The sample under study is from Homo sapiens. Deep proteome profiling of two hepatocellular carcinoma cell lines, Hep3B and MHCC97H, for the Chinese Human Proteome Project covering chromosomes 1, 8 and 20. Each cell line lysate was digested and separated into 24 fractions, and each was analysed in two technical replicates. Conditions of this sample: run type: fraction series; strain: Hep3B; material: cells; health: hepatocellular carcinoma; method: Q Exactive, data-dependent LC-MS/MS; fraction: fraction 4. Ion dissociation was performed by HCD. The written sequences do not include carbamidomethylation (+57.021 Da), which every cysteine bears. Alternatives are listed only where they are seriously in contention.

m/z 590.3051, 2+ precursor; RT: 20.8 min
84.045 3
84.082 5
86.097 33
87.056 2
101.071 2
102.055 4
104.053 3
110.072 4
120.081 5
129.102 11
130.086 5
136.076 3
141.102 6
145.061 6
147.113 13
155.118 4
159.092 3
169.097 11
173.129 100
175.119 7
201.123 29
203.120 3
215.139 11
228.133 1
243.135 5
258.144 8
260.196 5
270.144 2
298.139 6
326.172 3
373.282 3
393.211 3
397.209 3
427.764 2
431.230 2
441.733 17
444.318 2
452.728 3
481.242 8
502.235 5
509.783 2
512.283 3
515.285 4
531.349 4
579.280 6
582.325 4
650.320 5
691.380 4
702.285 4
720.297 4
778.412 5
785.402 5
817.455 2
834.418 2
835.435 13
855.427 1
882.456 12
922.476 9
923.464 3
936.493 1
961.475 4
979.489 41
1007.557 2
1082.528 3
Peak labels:
mz,ion
147.113,y1
260.196,y2
373.282,y3
444.318,y4
531.349,y5
691.380,y6
778.412,y7
835.435,y8
979.489,y10
201.123,b2
258.144,b3
129.102,y1-H2O
130.086,y1-NH3
452.728,y9-H2O++
961.475,y10-H2O
481.242,y10-H2O++
173.129,a2
145.061,internal GS
84.082,K-NH3 immonium
86.097,L/I immonium
Peptide: SLGSGSCSALIK - 99%
Formula: C48H86N14O18S; Intensity explained: 61%; Bonds covered: 10 of 11; Protein: Putative phospholipase B-like 2 (PLBD2, Q8NHP8); Protein's organism: Homo sapiens; Neutral mass: 1178.596 Da; Order not fixed by the main ion series: S1-L2